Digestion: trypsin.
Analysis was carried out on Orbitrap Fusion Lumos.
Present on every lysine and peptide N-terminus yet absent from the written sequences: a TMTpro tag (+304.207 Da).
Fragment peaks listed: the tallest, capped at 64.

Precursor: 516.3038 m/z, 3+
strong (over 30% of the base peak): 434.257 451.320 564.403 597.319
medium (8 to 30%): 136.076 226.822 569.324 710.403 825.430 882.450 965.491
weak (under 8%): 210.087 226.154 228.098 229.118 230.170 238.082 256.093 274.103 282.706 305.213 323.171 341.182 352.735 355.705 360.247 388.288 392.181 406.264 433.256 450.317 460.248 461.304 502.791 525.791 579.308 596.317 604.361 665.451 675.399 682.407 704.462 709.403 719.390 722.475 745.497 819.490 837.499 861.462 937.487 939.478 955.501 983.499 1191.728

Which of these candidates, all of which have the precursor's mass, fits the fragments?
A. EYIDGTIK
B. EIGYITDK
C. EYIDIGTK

A, which is EYIDGTIK. The number of matched b and y ions is 12 for A, 3 for B and 7 for C.

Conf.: 0.99
Identified fragments: 136.08: imm. Y, 229.12: internal-ID, 256.09: internal-DGT-H2O, 274.10: internal-DGT, 282.71: y(2)++, 305.21: intact tag, 352.74: y(4)-H2O++, 392.18: internal-YID, 406.26: a(1), 434.26: b(1), 451.32: y(1), 564.40: y(2), 569.32: a(2), 579.31: b(2)-H2O, 597.32: b(2), 665.45: y(3), 682.41: a(3), 704.46: y(4)-H2O, 710.40: b(3), 722.48: y(4), 819.49: y(5)-H2O, 825.43: b(4), 837.50: y(5), 882.45: b(5), 955.50: a(6), 965.49: b(6)-H2O, 983.50: b(6)